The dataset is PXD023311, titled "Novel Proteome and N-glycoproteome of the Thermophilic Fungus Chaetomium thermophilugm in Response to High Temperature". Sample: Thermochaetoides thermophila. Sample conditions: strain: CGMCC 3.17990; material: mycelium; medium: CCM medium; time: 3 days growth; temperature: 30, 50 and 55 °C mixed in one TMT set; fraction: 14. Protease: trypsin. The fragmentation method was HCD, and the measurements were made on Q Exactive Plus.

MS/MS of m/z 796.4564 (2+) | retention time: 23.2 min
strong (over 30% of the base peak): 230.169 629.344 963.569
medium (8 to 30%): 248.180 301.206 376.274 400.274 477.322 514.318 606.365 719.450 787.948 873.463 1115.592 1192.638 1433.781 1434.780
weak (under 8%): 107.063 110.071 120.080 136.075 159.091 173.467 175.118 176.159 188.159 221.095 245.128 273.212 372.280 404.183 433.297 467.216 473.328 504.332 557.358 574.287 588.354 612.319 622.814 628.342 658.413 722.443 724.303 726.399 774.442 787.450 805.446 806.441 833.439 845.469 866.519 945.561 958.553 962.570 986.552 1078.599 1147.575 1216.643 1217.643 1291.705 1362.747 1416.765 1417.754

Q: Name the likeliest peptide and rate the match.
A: (tmt)-AVNDPFIETK(tmt) (confidence 0.99)

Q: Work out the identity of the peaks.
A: 376.27 y1 | 477.32 y2 | 606.37 y3 | 719.45 y4 | 866.52 y5 | 963.57 y6 | 1078.60 y7 | 1192.64 y8 | 1291.71 y9 | 301.21 b1 | 400.27 b2 | 514.32 b3 | 629.34 b4 | 726.40 b5 | 873.46 b6 | 986.55 b7 | 1115.59 b8 | 1216.64 b9 | 588.35 y3-H2O | 945.56 y6-H2O | 612.32 b4-NH3 | 273.21 a1 | 372.28 a2 | 845.47 a6 | 958.55 a7 | 787.45 prec-H2O++ | 787.95 prec-NH3++ | 245.13 internal PF | 120.08 immonium F | 230.17 intact tag | 1217.64 b9 iso1

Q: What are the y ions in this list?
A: y1, y2, y3, y4, y5, y6, y7, y8 and y9.

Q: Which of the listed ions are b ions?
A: b1, b2, b3, b4, b5, b6, b7, b8 and b9.

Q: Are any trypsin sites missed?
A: Count: 0.